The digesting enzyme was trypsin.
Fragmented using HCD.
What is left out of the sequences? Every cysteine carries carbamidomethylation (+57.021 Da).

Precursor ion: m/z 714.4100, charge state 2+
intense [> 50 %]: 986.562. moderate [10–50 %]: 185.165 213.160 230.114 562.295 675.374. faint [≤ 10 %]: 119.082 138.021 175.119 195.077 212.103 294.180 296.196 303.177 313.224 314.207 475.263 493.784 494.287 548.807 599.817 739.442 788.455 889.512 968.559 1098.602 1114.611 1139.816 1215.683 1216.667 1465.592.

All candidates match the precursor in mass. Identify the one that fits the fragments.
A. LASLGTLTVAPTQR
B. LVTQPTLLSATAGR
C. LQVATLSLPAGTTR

LVTQPTLLSATAGR, listed as B. Match counts for b and y ions: 4 for A, 13 for B and 1 for C.

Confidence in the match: very likely
What each peak is:
y10: 986.562
a2: 185.165
int(TQ): 230.114
b2: 213.160
y7: 675.374
y6: 562.295
y10(2+) isotope: 494.287
y12: 1215.683
y10(2+): 493.784
y8: 788.455
y10-18: 968.559
y9: 889.512
y11-18(2+): 548.807
b3: 314.207
y11: 1114.611
y5: 475.263
y1: 175.119
b3-18: 296.196
int(TQ-18): 212.103
y12-17(2+): 599.817
y3: 303.177